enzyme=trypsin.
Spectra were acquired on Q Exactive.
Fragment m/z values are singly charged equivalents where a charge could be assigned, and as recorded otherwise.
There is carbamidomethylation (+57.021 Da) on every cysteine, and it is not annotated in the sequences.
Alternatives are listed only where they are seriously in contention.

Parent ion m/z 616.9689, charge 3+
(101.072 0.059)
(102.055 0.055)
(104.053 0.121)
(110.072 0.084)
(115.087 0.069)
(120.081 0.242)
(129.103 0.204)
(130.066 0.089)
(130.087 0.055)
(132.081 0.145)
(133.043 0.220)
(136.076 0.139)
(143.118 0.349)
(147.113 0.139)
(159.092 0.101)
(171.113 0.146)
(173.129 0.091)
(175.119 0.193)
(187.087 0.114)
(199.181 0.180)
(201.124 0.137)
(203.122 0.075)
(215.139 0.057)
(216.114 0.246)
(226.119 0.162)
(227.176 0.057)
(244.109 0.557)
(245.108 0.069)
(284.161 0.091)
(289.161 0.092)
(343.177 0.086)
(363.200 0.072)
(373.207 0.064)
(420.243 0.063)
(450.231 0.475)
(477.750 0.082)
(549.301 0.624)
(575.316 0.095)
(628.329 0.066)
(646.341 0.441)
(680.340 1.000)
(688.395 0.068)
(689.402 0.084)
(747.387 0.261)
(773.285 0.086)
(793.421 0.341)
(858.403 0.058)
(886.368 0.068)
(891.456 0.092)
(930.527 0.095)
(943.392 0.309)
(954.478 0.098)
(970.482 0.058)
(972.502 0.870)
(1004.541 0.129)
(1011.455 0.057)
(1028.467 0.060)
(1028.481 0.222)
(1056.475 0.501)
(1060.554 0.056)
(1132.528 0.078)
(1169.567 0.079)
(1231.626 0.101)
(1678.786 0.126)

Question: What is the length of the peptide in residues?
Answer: A total of 17 residues.

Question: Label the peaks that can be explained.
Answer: y1 +R (175.119), y3 +TS (363.200), y4 +S (450.231), y5 +V (549.301), y6 +M (680.340), y7 +L (793.421), y15 (1678.786), b2 +AV (171.113), b9 (943.392), b10 +L (1056.475), b11 +L (1169.567), a2 (143.118), a10 (1028.481), internal-LL-CO (199.181), internal-LL (227.176), immonium M (104.053), immonium H (110.072), immonium F (120.081)

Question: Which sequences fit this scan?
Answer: AVGFSHDDNLLMVSTSR [almost certain]